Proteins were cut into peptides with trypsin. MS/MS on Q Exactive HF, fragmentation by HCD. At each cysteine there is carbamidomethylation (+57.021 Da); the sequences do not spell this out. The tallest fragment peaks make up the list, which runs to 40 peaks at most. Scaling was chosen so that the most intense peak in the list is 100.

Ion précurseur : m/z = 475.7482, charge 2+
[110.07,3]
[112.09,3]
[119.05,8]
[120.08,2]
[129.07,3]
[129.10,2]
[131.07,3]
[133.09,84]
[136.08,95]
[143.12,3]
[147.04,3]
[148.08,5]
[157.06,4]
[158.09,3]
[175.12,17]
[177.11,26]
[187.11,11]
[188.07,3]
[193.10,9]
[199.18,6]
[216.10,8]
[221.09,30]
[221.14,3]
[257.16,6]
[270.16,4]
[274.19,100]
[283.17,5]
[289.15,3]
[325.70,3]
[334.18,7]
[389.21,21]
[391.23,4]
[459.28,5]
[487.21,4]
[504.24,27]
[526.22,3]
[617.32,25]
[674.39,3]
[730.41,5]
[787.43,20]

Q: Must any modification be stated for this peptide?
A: Yes, it carries deamidation on N5.

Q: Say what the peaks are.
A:
  175.12 y1
  274.19 y2
  389.21 y3
  504.24 y4
  617.32 y5
  730.41 y6
  787.43 y7
  221.09 b2
  334.18 b3
  158.09 y1-NH3
  257.16 y2-NH3
  487.21 y4-NH3
  193.10 a2
  112.09 imm(R-NH3)
  136.08 imm(Y)

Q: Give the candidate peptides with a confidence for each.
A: YGLLN[+0.9840]DVR
Certainty: very strong
Runners-up: n/a

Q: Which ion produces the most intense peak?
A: m/z 274.19 is y2: the last 2 residues (VR), charge 1+.

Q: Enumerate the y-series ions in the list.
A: y1, y2, y3, y4, y5, y6 and y7.